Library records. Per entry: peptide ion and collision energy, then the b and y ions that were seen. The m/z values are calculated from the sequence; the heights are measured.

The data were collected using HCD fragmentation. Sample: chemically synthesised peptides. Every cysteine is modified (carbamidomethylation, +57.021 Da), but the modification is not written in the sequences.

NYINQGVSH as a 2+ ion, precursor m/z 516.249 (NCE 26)
156.077 [13] <y1>
243.109 [21] <y2>
278.114 [55] <b2>
321.154 [2] <y6^2+>
342.177 [3] <y3>
377.696 [4] <y7^2+>
391.198 [30] <b3>
399.199 [22] <y4>
459.227 [10] <y8^2+>
505.241 [2] <b4>
527.257 [8] <y5>
633.299 [2] <b5>
641.300 [84] <y6>
690.321 [1] <b6>
754.384 [100] <y7>
917.448 [3] <y8>

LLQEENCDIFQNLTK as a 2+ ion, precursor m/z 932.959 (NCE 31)
147.113 [19] <y1>
227.175 [30] <b2>
248.160 [51] <y2>
355.234 [31] <b3>
361.245 [18] <y3>
475.287 [51] <y4>
484.277 [14] <b4>
603.346 [51] <y5>
613.319 [7] <b5>
727.362 [6] <b6>
750.414 [100] <y6>
863.499 [38] <y7>
887.393 [6] <b7>
978.525 [45] <y8>
1002.420 [6] <b8>
1138.556 [48] <y9>
1252.599 [56] <y10>
1381.642 [44] <y11>
1510.684 [39] <y12>
1638.743 [5] <y13>

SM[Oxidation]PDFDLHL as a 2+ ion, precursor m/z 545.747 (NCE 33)
132.102 [6] <y1>
235.075 [44] <b2>
269.161 [94] <y2>
382.245 [25] <y3>
428.714 [21] <y7^2+>
497.272 [9] <y4>
502.231 [1] <y8^2+>
644.340 [23] <y5>
759.367 [16] <y6>
856.420 [100] <y7>

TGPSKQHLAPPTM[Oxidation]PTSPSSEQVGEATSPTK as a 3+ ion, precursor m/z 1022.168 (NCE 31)
147.113 [6] <y1>
345.213 [31] <y3>
432.245 [15] <y4>
509.277 [7] <b10^2+>
599.315 [12] <b6>
604.330 [17] <y6>
681.845 [10] <b13^2+>
709.344 [17] <y14^2+>
736.374 [9] <b7>
790.394 [25] <y8>
849.458 [20] <b8>
851.910 [14] <y17^2+>
889.463 [12] <y9>
920.495 [100] <b9>
1017.521 [16] <y10>
1017.548 [16] <b10>
1073.004 [37] <y21^2+>
1233.594 [11] <y24^2+>
1233.596 [11] <y12>
1320.628 [8] <y13>
1362.683 [12] <b13>
1417.681 [52] <y14>
1504.713 [14] <y15>
1702.813 [19] <y17>

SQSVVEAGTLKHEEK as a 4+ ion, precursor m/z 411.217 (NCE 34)
147.113 [100] <y1>
216.098 [38] <b2>
276.155 [18] <y2>
303.130 [16] <b3>
338.186 [4] <y9^3+>
392.222 [4] <y6^2+>
402.198 [14] <b4>
405.198 [15] <y3>
471.256 [37] <y8^2+>
501.267 [12] <b5>
506.775 [12] <y9^2+>
542.257 [33] <y4>
620.830 [5] <y11^2+>
670.352 [16] <y5>
783.436 [12] <y6>
941.505 [6] <y8>

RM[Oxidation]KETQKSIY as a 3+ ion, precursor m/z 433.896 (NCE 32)
182.081 [100] <y1>
295.165 [8] <y2>
304.144 [9] <b2>
432.239 [15] <b3>
459.745 [21] <b7^2+>
503.261 [30] <b8^2+>
510.292 [15] <y4>
559.803 [9] <b9^2+>
561.281 [8] <b4>
790.388 [10] <b6>

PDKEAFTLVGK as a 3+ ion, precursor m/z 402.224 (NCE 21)
147.113 [21] <y1>
204.134 [50] <y2>
208.647 [8] <y4^2+>
213.087 [9] <b2>
235.616 [6] <b4^2+>
259.171 [19] <y5^2+>
271.134 [21] <b5^2+>
303.203 [71] <y3>
332.705 [13] <y6^2+>
341.182 [7] <b3>
344.669 [68] <b6^2+>
395.193 [29] <b7^2+>
416.287 [80] <y4>
451.735 [22] <b8^2+>
470.225 [9] <b4>
496.792 [13] <y9^2+>
501.269 [8] <b9^2+>
517.334 [100] <y5>
541.262 [15] <b5>
554.306 [69] <y10^2+>
664.403 [15] <y6>
688.330 [16] <b6>
735.440 [6] <y7>
789.378 [14] <b7>
864.483 [7] <y8>
902.462 [11] <b8>

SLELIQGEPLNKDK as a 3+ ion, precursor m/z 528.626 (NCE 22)
147.113 [1] <y1>
201.123 [16] <b2>
262.140 [1] <y2>
330.166 [4] <b3>
357.711 [2] <y6^2+>
422.232 [1] <y7^2+>
443.250 [2] <b4>
450.743 [3] <y8^2+>
504.278 [1] <y4>
514.772 [7] <y9^2+>
556.334 [1] <b5>
571.314 [12] <y10^2+>
627.856 [21] <y11^2+>
692.378 [100] <y12^2+>
714.414 [4] <y6>
741.414 [1] <b7>
748.920 [2] <y13^2+>
843.457 [1] <y7>
900.479 [2] <y8>
1028.537 [1] <y9>
1141.621 [1] <y10>

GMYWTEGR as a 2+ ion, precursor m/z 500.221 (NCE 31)
175.119 [5] <y1>
189.069 [11] <b2>
232.140 [21] <y2>
324.659 [1] <y5^2+>
352.133 [7] <b3>
361.183 [13] <y3>
406.190 [3] <y6^2+>
462.231 [90] <y4>
538.212 [2] <b4>
648.310 [100] <y5>
811.373 [70] <y6>

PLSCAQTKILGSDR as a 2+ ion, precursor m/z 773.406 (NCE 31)
175.119 [46] <y1>
211.144 [43] <b2>
290.146 [7] <y2>
298.176 [24] <b3>
434.199 [32] <y4>
529.244 [9] <b5>
547.283 [34] <y5>
624.822 [7] <y11^2+>
660.367 [33] <y6>
668.338 [100] <y12^2+>
724.880 [35] <y13^2+>
758.350 [7] <b7>
788.462 [25] <y7>
886.445 [9] <b8>
889.510 [35] <y8>
1017.569 [33] <y9>
1088.606 [24] <y10>
1112.613 [10] <b10>
1248.636 [10] <y11>
1335.669 [37] <y12>